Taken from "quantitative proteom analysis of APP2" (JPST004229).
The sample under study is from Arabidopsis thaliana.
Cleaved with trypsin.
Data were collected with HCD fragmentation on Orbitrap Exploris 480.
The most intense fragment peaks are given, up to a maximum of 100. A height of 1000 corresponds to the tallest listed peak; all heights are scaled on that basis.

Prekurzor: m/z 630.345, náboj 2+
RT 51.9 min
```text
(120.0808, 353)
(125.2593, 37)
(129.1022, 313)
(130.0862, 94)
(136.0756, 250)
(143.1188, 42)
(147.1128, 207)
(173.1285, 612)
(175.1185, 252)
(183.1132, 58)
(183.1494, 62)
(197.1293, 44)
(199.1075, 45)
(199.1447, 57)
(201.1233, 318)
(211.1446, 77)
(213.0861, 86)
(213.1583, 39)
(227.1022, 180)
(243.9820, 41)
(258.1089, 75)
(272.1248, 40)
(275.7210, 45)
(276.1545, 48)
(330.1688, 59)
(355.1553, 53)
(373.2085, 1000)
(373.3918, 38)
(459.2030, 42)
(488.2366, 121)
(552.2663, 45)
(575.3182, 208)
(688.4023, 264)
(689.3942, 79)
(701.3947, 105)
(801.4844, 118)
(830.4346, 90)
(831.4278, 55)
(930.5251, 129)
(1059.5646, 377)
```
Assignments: y1+ at 175.1185, y5+ at 575.3182, y6+ at 688.4023, y7+ at 801.4844, y8+ at 930.5251, y9+ at 1059.5646, b2+ at 201.1233, b3+ at 330.1688, b4+ at 459.2030, b2-H2O+ at 183.1132, a2+ at 173.1285
Sequence: TVEEIISALER
Assignment confidence: very strong, 99%
Could also be: n/a
Modified residues: none
Calculated monoisotopic mass: 1258.6769 Da
Share of listed intensity explained: 40%
Backbone bonds with an ion: 6 of 10
Observed mass: 1258.675 Da